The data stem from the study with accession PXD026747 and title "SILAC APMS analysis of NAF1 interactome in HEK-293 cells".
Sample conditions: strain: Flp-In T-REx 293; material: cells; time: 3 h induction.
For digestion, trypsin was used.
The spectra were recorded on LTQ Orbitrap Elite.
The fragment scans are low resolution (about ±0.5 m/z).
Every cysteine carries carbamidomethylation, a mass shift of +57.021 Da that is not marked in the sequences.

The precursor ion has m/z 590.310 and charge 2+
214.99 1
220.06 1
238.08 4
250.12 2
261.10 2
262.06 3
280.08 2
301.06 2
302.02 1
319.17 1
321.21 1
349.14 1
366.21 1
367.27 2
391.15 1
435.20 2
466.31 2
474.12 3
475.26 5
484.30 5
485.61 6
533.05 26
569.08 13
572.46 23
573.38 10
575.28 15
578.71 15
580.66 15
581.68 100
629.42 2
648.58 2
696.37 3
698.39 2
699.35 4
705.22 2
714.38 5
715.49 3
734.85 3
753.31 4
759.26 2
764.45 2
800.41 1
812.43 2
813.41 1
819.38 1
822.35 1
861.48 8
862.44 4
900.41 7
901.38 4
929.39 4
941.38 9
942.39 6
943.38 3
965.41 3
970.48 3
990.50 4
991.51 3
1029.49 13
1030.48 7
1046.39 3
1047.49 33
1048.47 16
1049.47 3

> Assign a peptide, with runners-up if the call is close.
{"K[+4.0251]GEFETGFEK[+4.0251]": "99%"}

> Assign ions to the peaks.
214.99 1 ?
220.06 1 ?
238.08 4 ?
250.12 2 ?
261.10 2 ?
262.06 3 ?
280.08 2 y2
301.06 2 ?
302.02 1 ?
319.17 1 ?
321.21 1 ?
349.14 1 ?
366.21 1 ?
367.27 2 ?
391.15 1 ?
435.20 2 ?
466.31 2 ?
474.12 3 ?
475.26 5 ?
484.30 5 y4
485.61 6 ?
533.05 26 ?
569.08 13 ?
572.46 23 ?
573.38 10 ?
575.28 15 ?
578.71 15 ?
580.66 15 ?
581.68 100 precursor-H2O^2+
629.42 2 ?
648.58 2 ?
696.37 3 ?
698.39 2 ?
699.35 4 ?
705.22 2 ?
714.38 5 y6
715.49 3 y6 13C
734.85 3 ?
753.31 4 b7
759.26 2 ?
764.45 2 ?
800.41 1 ?
812.43 2 ?
813.41 1 ?
819.38 1 ?
822.35 1 ?
861.48 8 y7
862.44 4 y7 13C
900.41 7 b8
901.38 4 b8 13C
929.39 4 ?
941.38 9 ?
942.39 6 ?
943.38 3 ?
965.41 3 ?
970.48 3 ?
990.50 4 y8
991.51 3 y8 13C
1029.49 13 b9
1030.48 7 ?
1046.39 3 ?
1047.49 33 y9
1048.47 16 y9 13C
1049.47 3 ?

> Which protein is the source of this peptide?
Eukaryotic peptide chain release factor GTP-binding subunit ERF3B (GSPT2, Q8IYD1), residues 316 to 325 (other genes whose proteins hold it: 1).